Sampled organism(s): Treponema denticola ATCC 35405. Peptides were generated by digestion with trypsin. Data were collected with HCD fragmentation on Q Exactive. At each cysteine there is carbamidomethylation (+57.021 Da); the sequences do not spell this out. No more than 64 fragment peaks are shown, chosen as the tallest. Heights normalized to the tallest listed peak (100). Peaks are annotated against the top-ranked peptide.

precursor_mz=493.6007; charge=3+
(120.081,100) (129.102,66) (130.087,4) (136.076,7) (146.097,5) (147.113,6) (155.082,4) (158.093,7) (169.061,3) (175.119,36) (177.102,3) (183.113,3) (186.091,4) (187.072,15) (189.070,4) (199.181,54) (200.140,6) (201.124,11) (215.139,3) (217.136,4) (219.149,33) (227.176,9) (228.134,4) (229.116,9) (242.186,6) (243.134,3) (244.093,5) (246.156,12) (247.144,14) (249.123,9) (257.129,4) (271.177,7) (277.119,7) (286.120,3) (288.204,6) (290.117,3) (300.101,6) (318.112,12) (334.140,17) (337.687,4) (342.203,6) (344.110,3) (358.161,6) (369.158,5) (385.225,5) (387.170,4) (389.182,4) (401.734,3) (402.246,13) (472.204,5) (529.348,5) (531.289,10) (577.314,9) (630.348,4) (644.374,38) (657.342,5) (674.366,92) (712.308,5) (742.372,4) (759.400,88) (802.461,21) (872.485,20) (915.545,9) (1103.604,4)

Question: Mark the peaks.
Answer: {"175.12": "y1", "288.20": "y2", "577.31": "y5", "674.37": "y6", "337.69": "y6^2+", "802.46": "y7", "401.73": "y7^2+", "915.55": "y8", "1103.60": "y10", "247.14": "b2", "158.09": "y1-17", "271.18": "y2-17", "657.34": "y6-17", "219.15": "a2", "286.12": "int(PGM)", "290.12": "int(GMT)", "300.10": "int(EGM-18)", "318.11": "int(EGM)", "334.14": "int(FEG)", "387.17": "int(PGMT)", "120.08": "imm(F)"}

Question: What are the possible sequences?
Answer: {"VFEGMIKPGMTIR": "99%"}

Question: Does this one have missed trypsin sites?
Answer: None present.

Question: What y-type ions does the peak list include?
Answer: y1, y2, y5, y6, y7, y8 and y10.

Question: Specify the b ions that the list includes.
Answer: b2.

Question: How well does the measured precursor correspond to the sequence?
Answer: Theory gives m/z 493.6001; the error is then +1.2 ppm.